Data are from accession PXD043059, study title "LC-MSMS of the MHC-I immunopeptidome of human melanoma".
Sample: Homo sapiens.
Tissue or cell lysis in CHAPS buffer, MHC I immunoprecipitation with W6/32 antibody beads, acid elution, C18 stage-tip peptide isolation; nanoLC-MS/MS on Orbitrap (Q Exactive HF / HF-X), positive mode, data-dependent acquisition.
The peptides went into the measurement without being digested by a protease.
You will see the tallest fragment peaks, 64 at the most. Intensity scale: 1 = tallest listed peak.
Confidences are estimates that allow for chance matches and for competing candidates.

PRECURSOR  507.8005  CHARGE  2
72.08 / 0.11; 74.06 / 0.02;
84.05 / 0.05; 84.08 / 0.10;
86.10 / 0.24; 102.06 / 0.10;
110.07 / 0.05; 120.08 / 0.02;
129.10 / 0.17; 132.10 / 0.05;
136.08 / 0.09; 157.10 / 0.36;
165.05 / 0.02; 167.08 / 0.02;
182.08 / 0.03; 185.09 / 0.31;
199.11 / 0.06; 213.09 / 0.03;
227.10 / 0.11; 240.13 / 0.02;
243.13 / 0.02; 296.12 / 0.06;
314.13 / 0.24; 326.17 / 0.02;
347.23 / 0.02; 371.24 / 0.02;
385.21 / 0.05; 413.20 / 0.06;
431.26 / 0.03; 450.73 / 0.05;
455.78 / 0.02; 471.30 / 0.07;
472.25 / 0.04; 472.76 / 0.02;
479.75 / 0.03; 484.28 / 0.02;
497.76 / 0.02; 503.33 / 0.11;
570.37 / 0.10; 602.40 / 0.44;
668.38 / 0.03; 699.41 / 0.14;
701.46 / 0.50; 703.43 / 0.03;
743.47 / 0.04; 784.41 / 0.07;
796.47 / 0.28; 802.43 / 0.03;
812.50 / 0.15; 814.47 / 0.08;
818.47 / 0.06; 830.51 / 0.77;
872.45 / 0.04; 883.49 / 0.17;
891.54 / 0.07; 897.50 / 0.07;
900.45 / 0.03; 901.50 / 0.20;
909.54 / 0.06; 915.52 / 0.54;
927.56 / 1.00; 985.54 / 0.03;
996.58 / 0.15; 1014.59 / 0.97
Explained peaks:
mz,ion
132.10,y1 +L
347.23,y3 +SK
503.33,y4 +R
602.40,y5 +V
701.46,y6 +V
830.51,y7 +E
927.56,y8 +P
185.09,b2 +SP
314.13,b3 +E
413.20,b4 +V
668.38,b6 +VR
883.49,b8 +SK
812.50,y7-H2O
909.54,y8-H2O
455.78,y8-NH3++
167.08,b2-H2O
296.12,b3-H2O
326.17,b6-NH3++
157.10,a2
385.21,a4
1014.59,p
199.11,int(PE-CO)
227.10,int(PE)
471.30,int(VRSK)
484.28,int(EVVR)
72.08,immonium V
84.05,immonium E-H2O
84.08,immonium K-NH3
86.10,immonium L/I
102.06,immonium E
Suggested sequence: SPEVVRSKL
Conf.: almost certain, 99%
Other contenders: none in contention
Mods: none
Formula: C44H79N13O14
Calculated monoisotopic mass: 1013.5869 Da
Precursor mass error: -0.5 ppm
Backbone bonds with an ion: 7 of 8
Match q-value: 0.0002
Protein's organism: Homo sapiens